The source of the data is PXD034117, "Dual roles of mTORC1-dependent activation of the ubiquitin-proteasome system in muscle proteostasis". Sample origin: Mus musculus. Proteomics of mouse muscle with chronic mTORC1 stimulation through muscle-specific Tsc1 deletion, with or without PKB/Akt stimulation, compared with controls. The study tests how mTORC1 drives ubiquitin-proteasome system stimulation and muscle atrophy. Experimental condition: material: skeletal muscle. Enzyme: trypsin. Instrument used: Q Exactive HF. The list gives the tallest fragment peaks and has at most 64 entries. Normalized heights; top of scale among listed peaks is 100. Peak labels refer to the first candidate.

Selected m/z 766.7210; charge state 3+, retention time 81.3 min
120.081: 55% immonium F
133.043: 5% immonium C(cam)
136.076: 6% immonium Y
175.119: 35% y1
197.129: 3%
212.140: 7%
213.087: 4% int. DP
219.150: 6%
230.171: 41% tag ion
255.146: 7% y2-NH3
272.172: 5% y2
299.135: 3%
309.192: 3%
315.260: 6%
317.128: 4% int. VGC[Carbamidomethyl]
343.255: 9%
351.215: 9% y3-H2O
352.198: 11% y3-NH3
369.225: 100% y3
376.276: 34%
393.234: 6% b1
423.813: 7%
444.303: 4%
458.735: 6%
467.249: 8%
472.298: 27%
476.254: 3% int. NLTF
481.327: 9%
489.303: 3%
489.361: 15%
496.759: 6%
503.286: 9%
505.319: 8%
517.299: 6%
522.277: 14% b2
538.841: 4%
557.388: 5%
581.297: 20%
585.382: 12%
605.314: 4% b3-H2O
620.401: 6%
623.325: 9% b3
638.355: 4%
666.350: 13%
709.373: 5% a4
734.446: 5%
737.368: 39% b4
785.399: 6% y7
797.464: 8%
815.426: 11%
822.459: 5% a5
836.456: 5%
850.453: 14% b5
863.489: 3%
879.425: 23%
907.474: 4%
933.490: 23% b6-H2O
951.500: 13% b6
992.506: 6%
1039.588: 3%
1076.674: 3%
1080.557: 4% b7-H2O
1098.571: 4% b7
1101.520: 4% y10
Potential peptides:
1) [TMT6plex]-YETNLTFVGC[Carbamidomethyl]VGMLDPPR	almost certain, 99%
Elemental formula: C99[13C]4H161N24[15N]O30S2 | Intensity explained: 58% | Cleavages seen: 12 of 17 | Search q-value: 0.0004 | Protein match: Sarcoplasmic/endoplasmic reticulum calcium ATPase 2 (Atp2a2, O55143) | Protein positions: 586-603 | Residues the ladder does not order: G9-V11, G12-D15